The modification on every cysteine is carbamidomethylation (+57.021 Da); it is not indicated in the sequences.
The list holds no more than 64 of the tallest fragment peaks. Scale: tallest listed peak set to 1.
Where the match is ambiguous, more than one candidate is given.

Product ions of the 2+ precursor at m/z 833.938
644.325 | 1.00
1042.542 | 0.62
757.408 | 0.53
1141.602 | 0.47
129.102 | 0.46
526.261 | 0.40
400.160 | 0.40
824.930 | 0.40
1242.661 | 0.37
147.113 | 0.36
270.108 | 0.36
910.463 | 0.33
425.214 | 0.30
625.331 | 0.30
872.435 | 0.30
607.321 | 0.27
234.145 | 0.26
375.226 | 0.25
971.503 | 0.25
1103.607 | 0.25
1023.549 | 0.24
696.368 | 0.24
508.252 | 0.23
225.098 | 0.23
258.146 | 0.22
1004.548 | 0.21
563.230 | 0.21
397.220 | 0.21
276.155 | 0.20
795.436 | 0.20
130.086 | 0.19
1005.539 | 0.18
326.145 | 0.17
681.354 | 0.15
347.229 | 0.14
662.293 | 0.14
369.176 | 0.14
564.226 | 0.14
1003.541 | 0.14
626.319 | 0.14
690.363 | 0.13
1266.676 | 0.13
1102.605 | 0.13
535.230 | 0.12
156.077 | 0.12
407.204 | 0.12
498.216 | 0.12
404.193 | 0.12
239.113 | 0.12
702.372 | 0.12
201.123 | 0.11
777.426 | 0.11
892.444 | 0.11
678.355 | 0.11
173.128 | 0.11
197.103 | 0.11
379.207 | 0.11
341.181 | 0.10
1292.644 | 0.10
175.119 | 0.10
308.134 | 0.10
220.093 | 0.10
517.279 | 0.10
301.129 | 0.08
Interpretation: VTSHTVAVDLPGDVEK
Confidence in the match: 99%
PTMs: none; Elemental formula: C72H119N19O26; Monoisotopic mass: 1665.8574 Da; Cleavages seen: 12 of 15; Protein match: 3-deoxy-manno-octulosonate cytidylyltransferase (kdsB, Q1DDB3); Location: 221-236; Order not fixed by the main ion series: V1-T2, P11-D13
Matched peaks: 147.113 y1, 276.155 y2, 375.226 y3, 644.325 y6, 757.408 y7, 872.435 y8, 971.503 y9, 1042.542 y10, 1141.602 y11, 1242.661 y12, 690.363 y13^2, 201.123 b2, 425.214 b4, 526.261 b5, 625.331 b6, 696.368 b7, 795.436 b8, 910.463 b9, 1023.549 b10, 1292.644 b13, 129.102 y1-H2O, 130.086 y1-NH3, 258.146 y2-H2O, 626.319 y6-H2O, 681.354 y13-H2O^2, 407.204 b4-H2O, 508.252 b5-H2O, 607.321 b6-H2O, 678.355 b7-H2O, 777.426 b8-H2O, 892.444 b9-H2O, 1005.539 b10-H2O, 173.128 a2, 397.220 a4, 824.930 p-H2O^2, 197.103 internal SH-CO, 225.098 internal SH, 239.113 internal HT, 270.108 internal PGD, 308.134 internal TSH-H2O, 326.145 internal TSH, 369.176 internal PGDV, 498.216 internal PGDVE

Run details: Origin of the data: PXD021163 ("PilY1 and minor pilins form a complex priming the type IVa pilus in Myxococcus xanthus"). In terms of species, the sample is from Myxococcus xanthus DK 1622. The sample: strain: DK1622 derivative. Digest: trypsin. The mass spectrometer used for acquisition was Q Exactive.